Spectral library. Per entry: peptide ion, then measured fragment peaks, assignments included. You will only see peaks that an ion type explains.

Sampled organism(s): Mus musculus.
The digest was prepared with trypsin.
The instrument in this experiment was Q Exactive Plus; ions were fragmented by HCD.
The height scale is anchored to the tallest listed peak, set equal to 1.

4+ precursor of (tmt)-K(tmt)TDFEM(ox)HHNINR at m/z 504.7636
110.071 | 1.000 "imm. H"
158.092 | 0.056 "y1-17"
175.118 | 0.246 "y1"
230.169 | 0.679 "cleaved tag"
327.176 | 0.223 "y5(2+)"
475.787 | 0.070 "b4(2+)"
516.287 | 0.266 "y4"
540.308 | 0.303 "b5(2+)"
653.345 | 0.142 "y5"
Certainty: 99%

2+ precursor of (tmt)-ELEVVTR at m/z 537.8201
112.087 | 0.027 "imm. R-17"
158.092 | 0.054 "y1-17"
175.119 | 0.156 "y1"
230.170 | 0.292 "cleaved tag"
258.155 | 0.024 "y2-18"
259.139 | 0.077 "y2-17"
276.166 | 1.000 "y2"
331.217 | 0.072 "a1"
359.212 | 0.201 "b1"
601.337 | 0.038 "b3"
700.405 | 0.026 "b4"
799.473 | 0.216 "b5"
Certainty: 95%

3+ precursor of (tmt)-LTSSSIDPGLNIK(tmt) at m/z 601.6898
155.081 | 0.284 "internal-PG"
213.086 | 0.068 "internal-DP"
230.169 | 0.570 "cleaved tag"
268.165 | 0.091 "internal-PGL"
270.108 | 0.073 "internal-DPG"
343.253 | 0.126 "b1"
376.274 | 1.000 "y1"
382.207 | 0.100 "internal-PGLN"
435.783 | 0.117 "y6(2+)"
444.300 | 0.078 "b2"
489.358 | 0.285 "y2"
531.332 | 0.063 "b3"
603.401 | 0.331 "y3"
618.364 | 0.131 "b4"
677.398 | 0.066 "a5"
687.386 | 0.126 "b5-18"
705.396 | 0.292 "b5"
773.507 | 0.103 "y5"
818.478 | 0.060 "b6"
870.560 | 0.074 "y6"
933.505 | 0.363 "b7"
1087.583 | 0.078 "b9"
Certainty: 99%

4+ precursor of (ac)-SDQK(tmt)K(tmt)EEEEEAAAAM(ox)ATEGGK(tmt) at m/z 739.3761
102.055 | 0.163 "a1"
219.080 | 0.148 "internal-AM(ox)"
230.170 | 0.448 "cleaved tag"
376.275 | 0.222 "y1"
433.297 | 0.298 "y2"
490.319 | 1.000 "y3"
544.330 | 0.108 "b5(2+)"
619.361 | 0.446 "y4"
673.373 | 0.165 "b7(2+)"
673.873 | 0.182 "b7(2+) 13C"
720.409 | 0.250 "y5"
791.447 | 0.126 "y6"
802.414 | 0.164 "b9(2+)"
802.917 | 0.200 "b9(2+) 13C"
866.935 | 0.314 "b10(2+)"
867.437 | 0.556 "b10(2+) 13C"
902.455 | 0.311 "b11(2+)"
902.954 | 0.557 "b11(2+) 13C"
937.973 | 0.347 "b12(2+)"
938.474 | 0.694 "y7"
973.491 | 0.258 "b13(2+)"
973.992 | 0.577 "b13(2+) 13C"
1009.009 | 0.163 "b14(2+)"
1009.510 | 0.350 "y8"
Certainty: 99%

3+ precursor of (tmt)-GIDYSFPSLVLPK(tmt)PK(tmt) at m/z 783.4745
120.081 | 0.342 "imm. F"
136.075 | 0.455 "imm. Y"
230.169 | 1.000 "cleaved tag"
376.274 | 0.274 "y1"
455.316 | 0.111 "y2-18"
464.322 | 0.369 "y4(2+)"
473.327 | 0.455 "y2"
515.301 | 0.259 "b3"
520.864 | 0.143 "y5(2+)"
678.364 | 0.103 "b4"
765.395 | 0.190 "b5"
884.468 | 0.097 "a6"
912.462 | 0.311 "b6"
927.635 | 0.318 "y4"
1040.719 | 0.086 "y5"
Certainty: 99%